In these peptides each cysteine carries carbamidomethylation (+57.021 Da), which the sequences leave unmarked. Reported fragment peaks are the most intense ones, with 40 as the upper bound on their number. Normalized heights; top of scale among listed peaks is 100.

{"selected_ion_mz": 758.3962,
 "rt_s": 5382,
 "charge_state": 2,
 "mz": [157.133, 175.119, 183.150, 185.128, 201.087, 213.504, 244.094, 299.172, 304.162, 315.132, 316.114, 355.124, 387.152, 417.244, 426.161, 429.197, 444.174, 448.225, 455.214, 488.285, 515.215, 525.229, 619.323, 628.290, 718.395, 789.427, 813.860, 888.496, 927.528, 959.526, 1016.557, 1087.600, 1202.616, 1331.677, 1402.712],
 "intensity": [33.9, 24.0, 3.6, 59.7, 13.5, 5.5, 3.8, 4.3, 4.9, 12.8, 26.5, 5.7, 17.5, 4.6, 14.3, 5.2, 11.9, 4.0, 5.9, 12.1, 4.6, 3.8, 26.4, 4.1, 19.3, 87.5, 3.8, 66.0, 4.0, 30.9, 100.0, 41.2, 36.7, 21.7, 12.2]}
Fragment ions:
a2	157.133
y1	175.119
b2	185.128
AE internal	201.087
DAG internal	244.094
AGAV internal	299.172
y2	304.162
DAGA internal	315.132
AED internal	316.114
AEDA internal	387.152
y3	417.244
b4	429.197
y4	488.285
y5	619.323
b7	628.290
y6	718.395
y7	789.427
y8	888.496
y9	959.526
y10	1016.557
y11	1087.600
y12	1202.616
y13	1331.677
y14	1402.712
Peptide: IAEDAGAVAVMALER
Confidence in the match: 99%
PTMs: none
Formula: C64H110N18O22S
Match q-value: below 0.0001

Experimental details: Biological source: Microbacterium sp. Digestion protease: trypsin. Analysis was carried out on Q Exactive HF.